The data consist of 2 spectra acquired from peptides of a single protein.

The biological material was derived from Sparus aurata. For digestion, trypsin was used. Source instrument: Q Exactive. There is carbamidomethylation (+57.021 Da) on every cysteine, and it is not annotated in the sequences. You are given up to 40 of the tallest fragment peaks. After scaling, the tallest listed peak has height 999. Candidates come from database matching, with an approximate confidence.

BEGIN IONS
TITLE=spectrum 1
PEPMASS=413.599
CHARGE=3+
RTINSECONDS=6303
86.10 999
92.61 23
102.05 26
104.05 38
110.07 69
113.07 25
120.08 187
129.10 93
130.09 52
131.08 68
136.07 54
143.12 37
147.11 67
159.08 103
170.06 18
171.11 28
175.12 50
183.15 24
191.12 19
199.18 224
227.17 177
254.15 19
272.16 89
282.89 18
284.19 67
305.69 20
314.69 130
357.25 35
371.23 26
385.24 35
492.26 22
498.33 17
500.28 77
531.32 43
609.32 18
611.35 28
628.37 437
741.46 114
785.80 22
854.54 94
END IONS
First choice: TGLILLPLRDK
Estimated confidence: very high
Fragment matches:
147.11: y(1) +K
531.32: y(4) +LRD
628.37: y(5) +P
314.69: y(5)²⁺
741.46: y(6) +L
371.23: y(6)²⁺
854.54: y(7) +L
159.08: b(2) +TG
272.16: b(3) +L
385.24: b(4) +I
498.33: b(5) +L
129.10: y(1)-H2O
130.09: y(1)-NH3
611.35: y(5)-NH3
305.69: y(5)-H2O²⁺
254.15: b(3)-H2O
131.08: a(2)
357.25: a(4)
143.12: internal GL-CO
171.11: internal GL
199.18: internal LI-CO
227.17: internal LI
284.19: internal GLI
86.10: Imm-L/I

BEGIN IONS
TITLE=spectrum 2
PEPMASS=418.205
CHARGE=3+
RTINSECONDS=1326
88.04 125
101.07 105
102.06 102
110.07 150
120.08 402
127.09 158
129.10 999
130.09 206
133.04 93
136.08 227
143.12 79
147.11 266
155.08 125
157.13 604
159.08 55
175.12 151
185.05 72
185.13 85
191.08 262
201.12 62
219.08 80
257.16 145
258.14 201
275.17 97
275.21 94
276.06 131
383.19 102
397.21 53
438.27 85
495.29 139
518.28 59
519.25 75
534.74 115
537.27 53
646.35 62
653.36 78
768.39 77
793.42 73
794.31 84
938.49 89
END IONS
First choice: ALCDFKQDQK
Estimated confidence: very high
Fragment matches:
147.11: y(1) +K
275.17: y(2) +Q
646.35: y(5) +KQD
793.42: y(6) +F
397.21: y(6)²⁺
534.74: y(8)²⁺ +CD
185.13: b(2) +AL
129.10: y(1)-H2O
130.09: y(1)-NH3
257.16: y(2)-H2O
258.14: y(2)-NH3
157.13: a(2)
519.25: internal DFKQ
88.04: Imm-D
101.07: Imm-Q
120.08: Imm-F
133.04: Imm-C(cam)

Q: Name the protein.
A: Desmoplakin (DSP, A0A671Y523).